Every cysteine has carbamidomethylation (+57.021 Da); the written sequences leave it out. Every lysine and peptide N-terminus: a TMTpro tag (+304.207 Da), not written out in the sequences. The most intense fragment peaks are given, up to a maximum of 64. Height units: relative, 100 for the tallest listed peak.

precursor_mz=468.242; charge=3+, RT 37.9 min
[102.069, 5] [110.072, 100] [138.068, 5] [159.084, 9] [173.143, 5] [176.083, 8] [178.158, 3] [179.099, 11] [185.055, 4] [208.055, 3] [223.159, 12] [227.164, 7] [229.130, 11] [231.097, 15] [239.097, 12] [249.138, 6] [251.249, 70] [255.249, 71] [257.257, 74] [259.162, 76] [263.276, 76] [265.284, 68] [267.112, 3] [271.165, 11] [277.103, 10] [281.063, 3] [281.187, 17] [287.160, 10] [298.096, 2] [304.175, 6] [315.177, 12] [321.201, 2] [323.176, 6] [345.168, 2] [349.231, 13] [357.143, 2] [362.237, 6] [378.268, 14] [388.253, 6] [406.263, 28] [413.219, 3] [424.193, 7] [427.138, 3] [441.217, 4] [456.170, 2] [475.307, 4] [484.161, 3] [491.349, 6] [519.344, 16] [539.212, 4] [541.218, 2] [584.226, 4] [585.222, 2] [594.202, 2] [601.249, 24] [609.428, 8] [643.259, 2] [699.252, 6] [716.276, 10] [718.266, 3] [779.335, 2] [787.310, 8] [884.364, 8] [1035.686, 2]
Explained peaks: {"imm. H": 110.072, "a1": 378.268, "b1": 406.263, "y3-NH3": 424.193, "internal-CHE": 427.138, "y3": 441.217, "internal-ADCH": 484.161, "a2": 491.349, "b2": 519.344, "y4-NH3": 584.226, "y4": 601.249, "y5-NH3": 699.252, "y5": 716.276, "y6": 787.310, "y7": 884.364}
Suggested sequence: TLPADCHER
Reliability: 99%
Modified residues: only the fixed ones; Elemental formula: C52[13C]7H96N16[15N]2O19S; Calculated mass: 1401.6995 Da; Intensity explained: 25%; Cleavages seen: 6 of 8; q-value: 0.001; Measured neutral mass: 1401.704 Da; Order taken from the database: H7-R9

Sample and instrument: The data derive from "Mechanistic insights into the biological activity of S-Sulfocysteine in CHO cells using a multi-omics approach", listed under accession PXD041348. Sample origin: Cricetulus griseus. Experimental condition: run type: fraction series; strain: CHO-K1 GS; material: cells; extract: tryptic peptides, high pH reversed-phase fraction; fraction: fraction 1. The protease used was trypsin. MS used: timsTOF Pro.